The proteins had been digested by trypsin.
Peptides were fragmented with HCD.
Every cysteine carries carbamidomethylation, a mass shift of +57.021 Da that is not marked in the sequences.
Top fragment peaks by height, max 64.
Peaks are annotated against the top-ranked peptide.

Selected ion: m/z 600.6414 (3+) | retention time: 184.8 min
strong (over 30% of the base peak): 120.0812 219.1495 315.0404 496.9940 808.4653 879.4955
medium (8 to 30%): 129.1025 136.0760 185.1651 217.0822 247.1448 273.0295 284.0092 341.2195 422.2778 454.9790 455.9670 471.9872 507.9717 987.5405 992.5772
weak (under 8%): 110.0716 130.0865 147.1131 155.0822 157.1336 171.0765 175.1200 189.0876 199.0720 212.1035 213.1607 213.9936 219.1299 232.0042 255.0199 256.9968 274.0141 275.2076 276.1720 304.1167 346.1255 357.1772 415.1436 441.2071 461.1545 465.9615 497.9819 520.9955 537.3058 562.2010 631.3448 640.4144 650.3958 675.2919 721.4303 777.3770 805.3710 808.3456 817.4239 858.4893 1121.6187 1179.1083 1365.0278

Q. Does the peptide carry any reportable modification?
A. Negative.

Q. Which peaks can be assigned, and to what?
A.
- y1, 147.1131
- y2, 275.2076
- y3, 422.2778
- y4, 537.3058
- y5, 650.3958
- y6, 721.4303
- y7, 808.4653
- y8, 879.4955
- y9, 992.5772
- y10, 1121.6187
- y14++, 777.3770
- b2, 247.1448
- b7, 808.3456
- y1-H2O, 129.1025
- y1-NH3, 130.0865
- a2, 219.1495
- internal-TD-CO, 189.0876
- internal-TD-H2O, 199.0720
- internal-TD, 217.0822
- internal-FK, 276.1720
- internal-TDS, 304.1167
- internal-SEE, 346.1255
- internal-DSEE, 461.1545
- immonium F, 120.0812

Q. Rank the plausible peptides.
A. VFTDSEELASALDFKK - 99%

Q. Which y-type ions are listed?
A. y1, y2, y3, y4, y5, y6, y7, y8, y9, y10 and y14.

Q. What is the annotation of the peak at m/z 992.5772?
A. m/z 992.5772 is identified as y9, representing the last 9 residues (LASALDFKK), charge 1+.